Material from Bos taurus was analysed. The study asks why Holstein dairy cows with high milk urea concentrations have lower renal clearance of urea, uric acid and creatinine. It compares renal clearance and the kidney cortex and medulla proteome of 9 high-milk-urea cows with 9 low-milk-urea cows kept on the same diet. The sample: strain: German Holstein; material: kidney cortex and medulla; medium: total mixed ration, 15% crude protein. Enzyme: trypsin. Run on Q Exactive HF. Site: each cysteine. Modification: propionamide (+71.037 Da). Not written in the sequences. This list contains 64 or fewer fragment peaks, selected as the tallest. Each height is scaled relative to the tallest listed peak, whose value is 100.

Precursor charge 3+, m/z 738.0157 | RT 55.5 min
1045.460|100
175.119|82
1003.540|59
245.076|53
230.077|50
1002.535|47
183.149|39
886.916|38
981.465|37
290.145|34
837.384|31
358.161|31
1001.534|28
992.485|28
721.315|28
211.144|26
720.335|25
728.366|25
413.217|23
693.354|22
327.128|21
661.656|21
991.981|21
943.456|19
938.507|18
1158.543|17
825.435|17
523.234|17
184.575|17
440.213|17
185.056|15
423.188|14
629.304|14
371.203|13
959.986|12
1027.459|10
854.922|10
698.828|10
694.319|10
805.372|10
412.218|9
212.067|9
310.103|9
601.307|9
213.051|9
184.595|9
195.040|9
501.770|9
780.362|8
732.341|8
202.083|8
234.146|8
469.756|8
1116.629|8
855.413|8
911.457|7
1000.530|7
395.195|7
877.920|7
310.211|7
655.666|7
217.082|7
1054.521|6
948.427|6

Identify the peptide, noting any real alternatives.
1. DNPLVNYTHLPSEVM[Oxidation]DHSK | confident

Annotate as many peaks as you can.
y9 (1045.460), b2 (230.077), y15++ (886.916), y9-CH4SO (981.465), y14++ (837.384), y6-NH3++ (358.161), y17++ iso1 (992.485), b3 (327.128), y17+++ (661.656), y17++ (991.981), y16++ (943.456), y10 (1158.543), y9++ (523.234), b4 (440.213), b4-NH3 (423.188), y16+++ (629.304), y3 (371.203), y17-CH4SO++ (959.986), y9-H2O (1027.459), y15-CH4SO++ (854.922), y12++ (698.828), a4 (412.218), b2-H2O (212.067), b3-NH3 (310.103), b2-NH3 (213.051), y13++ (780.362), y6 (732.341), a2 (202.083), y2 (234.146), y16-CH4SO++ (911.457), y15-H2O++ (877.920), internal PLV (310.211)